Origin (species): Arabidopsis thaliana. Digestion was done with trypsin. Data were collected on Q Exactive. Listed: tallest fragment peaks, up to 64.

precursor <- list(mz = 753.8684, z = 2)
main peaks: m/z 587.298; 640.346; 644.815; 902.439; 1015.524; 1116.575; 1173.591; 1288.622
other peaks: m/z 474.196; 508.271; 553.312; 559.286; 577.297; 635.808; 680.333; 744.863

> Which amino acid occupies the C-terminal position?
Arginine (R).

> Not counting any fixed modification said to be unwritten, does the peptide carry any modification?
None.

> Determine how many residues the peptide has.
Peptide length = 13 residues.

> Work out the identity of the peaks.
y7: 902.439
y11: 1288.622
y8: 1015.524
y10: 1173.591
y5: 640.346
y9: 1116.575
y10(2+): 587.298
y11(2+): 644.815
precursor-H2O(2+): 744.863
y12(2+): 680.333
b5-H2O: 474.196
y4: 553.312
y11-H2O(2+): 635.808
y8(2+): 508.271

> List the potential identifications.
FADGTLFDSSYKR
Chance of being right: 0.99